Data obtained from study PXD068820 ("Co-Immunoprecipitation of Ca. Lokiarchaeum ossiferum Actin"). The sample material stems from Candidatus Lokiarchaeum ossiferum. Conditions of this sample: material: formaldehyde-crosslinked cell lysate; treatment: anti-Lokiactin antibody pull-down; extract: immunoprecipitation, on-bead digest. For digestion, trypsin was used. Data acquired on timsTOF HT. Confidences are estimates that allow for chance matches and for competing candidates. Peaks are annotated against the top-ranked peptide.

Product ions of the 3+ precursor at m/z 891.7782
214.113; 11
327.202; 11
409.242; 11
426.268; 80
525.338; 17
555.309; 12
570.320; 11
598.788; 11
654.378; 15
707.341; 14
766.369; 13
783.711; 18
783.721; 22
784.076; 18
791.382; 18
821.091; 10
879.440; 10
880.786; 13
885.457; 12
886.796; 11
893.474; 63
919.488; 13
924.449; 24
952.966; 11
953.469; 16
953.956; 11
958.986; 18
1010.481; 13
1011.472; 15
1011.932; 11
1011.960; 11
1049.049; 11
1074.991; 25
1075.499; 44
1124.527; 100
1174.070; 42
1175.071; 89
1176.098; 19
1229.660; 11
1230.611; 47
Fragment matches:
327.202 b3
409.242 b4-NH3
426.268 b4
525.338 b5
654.378 b6
924.449 y18^2
952.966 y19^2
953.469 y19^2 isotope
1010.481 y20^2
1074.991 y21^2
1075.499 y21^2 isotope
1124.527 y22^2
1174.070 y23^2
1230.611 y24^2
What it could be: {"NVLVVEDGPTLTHGNM(ox)AYGAGMIAAR": "low, 60%", "NVLVVEDGPTLTHGNMAYGAGM(ox)IAAR": "very low, 30%"}
The site of the modification is ambiguous.
Protein's organism: Candidatus Lokiarchaeum; Neutral mass: 2672.313 Da